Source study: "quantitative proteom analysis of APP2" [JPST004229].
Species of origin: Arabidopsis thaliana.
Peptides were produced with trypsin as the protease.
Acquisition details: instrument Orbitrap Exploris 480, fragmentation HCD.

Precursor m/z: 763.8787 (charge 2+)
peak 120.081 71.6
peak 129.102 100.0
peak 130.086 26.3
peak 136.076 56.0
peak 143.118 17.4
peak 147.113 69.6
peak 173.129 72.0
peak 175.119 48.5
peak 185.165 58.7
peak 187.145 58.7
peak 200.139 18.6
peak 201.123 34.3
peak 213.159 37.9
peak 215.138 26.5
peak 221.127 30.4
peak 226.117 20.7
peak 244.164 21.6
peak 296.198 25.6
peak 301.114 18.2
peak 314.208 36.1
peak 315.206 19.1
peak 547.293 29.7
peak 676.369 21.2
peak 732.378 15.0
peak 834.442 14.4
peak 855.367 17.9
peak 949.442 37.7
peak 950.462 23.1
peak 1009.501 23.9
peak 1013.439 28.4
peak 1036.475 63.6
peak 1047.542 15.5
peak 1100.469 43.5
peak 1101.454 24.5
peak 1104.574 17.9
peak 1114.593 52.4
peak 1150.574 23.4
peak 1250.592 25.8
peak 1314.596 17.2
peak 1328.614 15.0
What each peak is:
120.081,immonium F
175.119,y1
185.165,a2
213.159,b2
296.198,b3-H2O
314.208,b3
855.367,y6
949.442,y8-CH4SO
1013.439,y8
1036.475,y9-CH4SO
1100.469,y9
1314.596,y11
ID: LVTLSGTFEEQM[Oxidation]R
Posterior probability: 99%
PTMs: oxidation on M12 | Elemental formula: C65H107N17O23S | Precursor mass error: -1.2 ppm | Intensity explained: 35% | Bond coverage: 6 of 12 | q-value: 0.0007 | Observed mass: 1525.743 Da | Order taken from the database: L1-V2, G6-T7, F8-M12